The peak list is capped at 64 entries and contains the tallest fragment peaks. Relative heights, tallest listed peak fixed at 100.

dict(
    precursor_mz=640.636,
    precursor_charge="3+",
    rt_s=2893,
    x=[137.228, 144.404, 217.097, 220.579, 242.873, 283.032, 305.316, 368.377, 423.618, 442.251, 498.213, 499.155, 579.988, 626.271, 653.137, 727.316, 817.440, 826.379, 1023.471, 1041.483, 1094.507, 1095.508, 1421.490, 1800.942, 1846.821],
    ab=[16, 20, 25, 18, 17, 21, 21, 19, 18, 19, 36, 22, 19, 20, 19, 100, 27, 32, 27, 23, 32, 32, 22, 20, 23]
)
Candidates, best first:
#1 EYRDLTTSGAVTQC(+57.02)YR (prob. 90%)
Elemental formula: C80H126N24O29S
Theoretical neutral mass: 1918.8843 Da
Matched intensity: 47%
Source protein: 60S ribosomal protein L18a (RPL18A, A0A671WMB1)
Location: 96-111
Residues whose order the peaks leave open: E1-T7, S8-G9, C14-R16
What each peak is: 727.316: y5, 498.213: y3, 1095.508: b10 M+1, 826.379: y6, 1094.507: b10, 1023.471: b9, 1041.483: y9, 626.271: y4

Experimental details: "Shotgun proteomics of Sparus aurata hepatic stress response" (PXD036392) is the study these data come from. Species sampled: Sparus aurata. Sample details: material: liver; trial: hypoxia; time: 48 h. The digesting enzyme was trypsin. Measured on Q Exactive.